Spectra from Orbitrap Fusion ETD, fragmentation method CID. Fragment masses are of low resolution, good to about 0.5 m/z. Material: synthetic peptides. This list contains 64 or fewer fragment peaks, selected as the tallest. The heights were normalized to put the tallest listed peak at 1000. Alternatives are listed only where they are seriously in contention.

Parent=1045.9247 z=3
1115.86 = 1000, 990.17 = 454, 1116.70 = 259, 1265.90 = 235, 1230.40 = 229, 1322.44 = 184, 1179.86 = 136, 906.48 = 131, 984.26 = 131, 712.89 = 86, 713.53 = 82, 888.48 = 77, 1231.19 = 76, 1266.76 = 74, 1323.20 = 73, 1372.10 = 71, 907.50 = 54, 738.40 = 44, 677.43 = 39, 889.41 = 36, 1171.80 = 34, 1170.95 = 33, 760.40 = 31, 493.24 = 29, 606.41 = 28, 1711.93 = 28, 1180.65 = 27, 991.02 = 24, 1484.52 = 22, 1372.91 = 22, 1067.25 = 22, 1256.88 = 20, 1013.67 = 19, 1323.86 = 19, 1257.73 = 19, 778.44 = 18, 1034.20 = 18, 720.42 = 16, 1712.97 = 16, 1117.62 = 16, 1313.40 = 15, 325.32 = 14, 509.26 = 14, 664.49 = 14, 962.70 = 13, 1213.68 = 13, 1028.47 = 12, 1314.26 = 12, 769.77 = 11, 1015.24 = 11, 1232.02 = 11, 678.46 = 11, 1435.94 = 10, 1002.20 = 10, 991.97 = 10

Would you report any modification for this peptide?
No, none.

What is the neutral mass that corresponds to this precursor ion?
A neutral mass of 3134.752 Da follows from (m/z − 1.00728) × 3.

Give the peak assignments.
493.24 -> b5, 606.41 -> b6, 677.43 -> b7, 678.46 -> b7 iso1, 712.89 -> y13^2, 778.44 -> b8, 888.48 -> b9-H2O, 906.48 -> b9, 907.50 -> b9 iso1, 984.26 -> y27-H2O^3 or y27-NH3^3, 990.17 -> y27^3, 1067.25 -> y19^2, 1115.86 -> y20^2, 1179.86 -> y21^2, 1230.40 -> y22^2, 1265.90 -> y23^2, 1322.44 -> y24^2, 1372.10 -> y25^2, 1484.52 -> y27^2, 1711.93 -> b16, 1712.97 -> b16 iso1

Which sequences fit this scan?
PAPQVLATQPPLWQALPPPPPLRQAPQAR
Conf.: firm, 99%

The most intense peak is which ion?
m/z 1115.86 = y20^2; the last 20 residues (PPLWQALPPPPPLRQAPQAR), charge 2+.

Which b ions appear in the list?
b5, b6, b7, b8, b9 and b16.

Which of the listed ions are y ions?
y13, y19, y20, y21, y22, y23, y24, y25 and y27.